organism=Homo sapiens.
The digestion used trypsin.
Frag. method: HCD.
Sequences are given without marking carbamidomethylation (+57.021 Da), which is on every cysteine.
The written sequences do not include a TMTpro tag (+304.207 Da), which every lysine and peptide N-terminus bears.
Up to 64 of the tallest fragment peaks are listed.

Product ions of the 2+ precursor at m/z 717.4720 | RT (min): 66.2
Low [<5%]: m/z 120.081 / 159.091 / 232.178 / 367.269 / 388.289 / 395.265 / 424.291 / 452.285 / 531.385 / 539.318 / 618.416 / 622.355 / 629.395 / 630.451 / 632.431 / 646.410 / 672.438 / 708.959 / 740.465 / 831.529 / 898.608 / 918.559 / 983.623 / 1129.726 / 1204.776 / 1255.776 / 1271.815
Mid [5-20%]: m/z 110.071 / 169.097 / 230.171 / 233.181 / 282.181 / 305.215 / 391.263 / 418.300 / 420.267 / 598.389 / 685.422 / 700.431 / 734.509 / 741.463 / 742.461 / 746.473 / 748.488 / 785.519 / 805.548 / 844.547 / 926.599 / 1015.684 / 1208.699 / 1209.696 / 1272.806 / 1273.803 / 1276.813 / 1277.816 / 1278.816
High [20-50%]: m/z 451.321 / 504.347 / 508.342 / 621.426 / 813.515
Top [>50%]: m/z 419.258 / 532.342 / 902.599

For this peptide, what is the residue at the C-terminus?
Lysine, symbol K.

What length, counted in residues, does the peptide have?
8 residues.

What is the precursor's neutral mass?
The neutral mass is 1432.929 Da, from (m/z − 1.00728) × 2.

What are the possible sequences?
NIPALLGK - almost certain

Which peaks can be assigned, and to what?
451.32 y1
508.34 y2
621.43 y3
734.51 y4
805.55 y5
902.60 y6
1015.68 y7
419.26 b1
532.34 b2
629.40 b3
700.43 b4
813.52 b5
926.60 b6
983.62 b7
391.26 a1
504.35 a2
672.44 a4
785.52 a5
898.61 a6
708.96 precursor-NH3²⁺
169.10 int(PA)
282.18 int(IPA)
395.27 int(IPAL)
452.29 int(PALLG)
305.22 tag ion

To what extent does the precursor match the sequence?
Referenced to the computed m/z of 717.4704, the error is +2.2 ppm.

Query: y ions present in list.
y1, y2, y3, y4, y5, y6 and y7.

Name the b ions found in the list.
b1, b2, b3, b4, b5, b6 and b7.